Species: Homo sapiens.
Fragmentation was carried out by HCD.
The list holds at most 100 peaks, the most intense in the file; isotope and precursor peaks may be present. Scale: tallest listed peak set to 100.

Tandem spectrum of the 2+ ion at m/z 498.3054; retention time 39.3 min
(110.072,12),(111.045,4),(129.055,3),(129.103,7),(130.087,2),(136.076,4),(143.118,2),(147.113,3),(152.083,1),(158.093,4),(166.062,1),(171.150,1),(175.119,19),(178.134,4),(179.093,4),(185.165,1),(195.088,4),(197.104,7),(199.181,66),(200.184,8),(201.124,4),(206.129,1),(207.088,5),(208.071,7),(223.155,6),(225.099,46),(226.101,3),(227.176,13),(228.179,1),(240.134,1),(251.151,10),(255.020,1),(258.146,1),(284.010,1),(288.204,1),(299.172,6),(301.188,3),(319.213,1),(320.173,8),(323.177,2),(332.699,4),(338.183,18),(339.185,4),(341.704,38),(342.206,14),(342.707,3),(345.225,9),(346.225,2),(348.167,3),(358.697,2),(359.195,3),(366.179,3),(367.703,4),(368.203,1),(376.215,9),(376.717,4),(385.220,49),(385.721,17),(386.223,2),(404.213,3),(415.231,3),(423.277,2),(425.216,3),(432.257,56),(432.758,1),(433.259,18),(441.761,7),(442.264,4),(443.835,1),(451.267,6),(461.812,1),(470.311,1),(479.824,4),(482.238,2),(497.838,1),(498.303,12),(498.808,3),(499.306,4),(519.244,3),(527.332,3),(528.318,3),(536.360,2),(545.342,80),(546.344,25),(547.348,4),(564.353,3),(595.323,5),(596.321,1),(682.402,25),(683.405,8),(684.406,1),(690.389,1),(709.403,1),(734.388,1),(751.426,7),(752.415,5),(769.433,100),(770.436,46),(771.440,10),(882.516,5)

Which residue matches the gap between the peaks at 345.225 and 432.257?
The gap amounts to 87.032; the matching residue is serine (S) at residue mass 87.032.

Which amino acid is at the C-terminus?
R, that is, arginine.

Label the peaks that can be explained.
175.119 is y1 +R; 288.204 is y2 +I; 345.225 is y3 +G; 432.257 is y4 +S; 545.342 is y5 +L; 682.402 is y6 +H; 341.704 is y6(2+); 769.433 is y7 +S; 385.220 is y7(2+); 882.516 is y8 +I; 441.761 is y8(2+); 227.176 is b2 +LI; 451.267 is b4 +SH; 564.353 is b5 +L; 158.093 is y1-NH3; 415.231 is y4-NH3; 527.332 is y5-H2O; 528.318 is y5-NH3; 332.699 is y6-H2O(2+); 751.426 is y7-H2O; 376.215 is y7-H2O(2+); 690.389 is b7-H2O; 199.181 is a2; 536.360 is a5; 498.303 is parent(2+); 197.104 is int. SH-CO; 201.124 is int. IS; 207.088 is int. SH-H2O; 223.155 is int. HL-CO; 225.099 is int. SH; 240.134 is int. LSG-H2O; 251.151 is int. HL; 258.146 is int. LSG; 320.173 is int. ISH-H2O; 338.183 is int. ISH; 425.216 is int. SHLS; 110.072 is immonium H; 200.184 is a2+i; 226.101 is int. SH+i; 228.179 is b2+i; 339.185 is int. ISH+i; 342.206 is y6(2+)+i; 342.707 is y6(2+)+2i; 346.225 is y3+i; 376.717 is y7-H2O(2+)+i; 385.721 is y7(2+)+i; 386.223 is y7(2+)+2i; 433.259 is y4+i; 442.264 is y8(2+)+i; 498.808 is parent(2+)+i; 546.344 is y5+i; 547.348 is y5+2i; 683.405 is y6+i; 684.406 is y6+2i; 770.436 is y7+i; 771.440 is y7+2i

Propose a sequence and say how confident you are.
LISHLSGIR 99%

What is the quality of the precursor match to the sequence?
We calculate m/z 498.3035, so the error is +3.9 ppm.